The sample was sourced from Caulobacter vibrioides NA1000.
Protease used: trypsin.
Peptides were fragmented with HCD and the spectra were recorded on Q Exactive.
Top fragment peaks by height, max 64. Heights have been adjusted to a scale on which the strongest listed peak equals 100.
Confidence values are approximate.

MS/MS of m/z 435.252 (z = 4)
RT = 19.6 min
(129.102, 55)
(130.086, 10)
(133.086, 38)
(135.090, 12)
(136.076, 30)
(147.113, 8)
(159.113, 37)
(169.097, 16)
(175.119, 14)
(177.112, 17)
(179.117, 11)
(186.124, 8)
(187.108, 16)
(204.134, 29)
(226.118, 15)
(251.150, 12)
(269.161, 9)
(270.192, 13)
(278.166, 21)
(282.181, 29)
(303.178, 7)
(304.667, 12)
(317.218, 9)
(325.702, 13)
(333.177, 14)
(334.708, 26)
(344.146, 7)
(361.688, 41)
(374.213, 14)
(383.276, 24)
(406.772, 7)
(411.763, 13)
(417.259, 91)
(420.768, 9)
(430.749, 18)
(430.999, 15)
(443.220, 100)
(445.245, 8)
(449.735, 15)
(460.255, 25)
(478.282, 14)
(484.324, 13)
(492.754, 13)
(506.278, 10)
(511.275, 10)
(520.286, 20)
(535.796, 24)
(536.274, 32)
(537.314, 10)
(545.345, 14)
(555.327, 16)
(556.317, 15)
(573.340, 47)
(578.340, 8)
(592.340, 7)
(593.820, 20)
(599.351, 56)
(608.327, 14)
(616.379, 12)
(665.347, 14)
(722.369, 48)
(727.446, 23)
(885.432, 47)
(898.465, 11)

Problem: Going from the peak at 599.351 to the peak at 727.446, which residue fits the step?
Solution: With a residue mass of 128.095, lysine (K) matches the gap of 128.095.

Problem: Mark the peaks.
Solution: [(147.113, "y1"), (204.134, "y2"), (317.218, "y3"), (159.113, "y3++"), (555.327, "y5"), (278.166, "y5++"), (334.708, "y6++"), (898.465, "y8"), (449.735, "y8++"), (506.278, "y9++"), (270.192, "b2"), (383.276, "b3"), (484.324, "b4"), (599.351, "b5"), (727.446, "b6"), (420.768, "b7++"), (478.282, "b8++"), (535.796, "b9++"), (592.340, "b10++"), (129.102, "y1-H2O"), (130.086, "y1-NH3"), (186.124, "y2-H2O"), (187.108, "y2-NH3"), (537.314, "y5-H2O"), (269.161, "y5-H2O++"), (325.702, "y6-H2O++"), (411.763, "b7-H2O++"), (430.749, "precursor-H2O++++"), (430.999, "precursor-NH3++++"), (344.146, "internal IDD")]

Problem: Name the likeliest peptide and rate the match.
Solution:
1. RILTDKIDDLHTLGK 0.99

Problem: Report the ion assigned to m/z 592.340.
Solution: It is b10++ at m/z 592.340: the first 10 residues (RILTDKIDDL), charge 2+.

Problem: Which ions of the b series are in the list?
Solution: b2, b3, b4, b5, b6, b7, b8, b9 and b10.

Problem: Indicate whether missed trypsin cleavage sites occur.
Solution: Yes: after R1 and K6 (2 in all).

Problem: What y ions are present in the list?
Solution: y1, y2, y3, y5, y6, y8 and y9.